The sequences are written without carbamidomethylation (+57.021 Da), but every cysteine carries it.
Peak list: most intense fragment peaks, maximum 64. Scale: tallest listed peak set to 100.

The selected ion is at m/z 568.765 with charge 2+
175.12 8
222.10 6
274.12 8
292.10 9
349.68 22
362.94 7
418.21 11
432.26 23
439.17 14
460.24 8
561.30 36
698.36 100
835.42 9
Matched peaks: y1+ at 175.12, y4+ at 432.26, y5+ at 561.30, y6+ at 698.36, y6++ at 349.68, y7+ at 835.42, y7++ at 418.21, b3+ at 439.17, a2+ at 274.12
Candidate peptides:
  DWHHEVSAR (0.99)
Monoisotopic mass: 1135.5159 Da
Observed mass: 1135.515 Da

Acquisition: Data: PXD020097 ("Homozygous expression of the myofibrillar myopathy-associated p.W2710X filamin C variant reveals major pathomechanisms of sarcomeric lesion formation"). The sample originates from Mus musculus. Sample conditions: material: soleus muscle fiber sarcoplasm, laser-microdissected; extract: tryptic digest. The peptides result from digestion with trypsin. Data acquired on Q Exactive.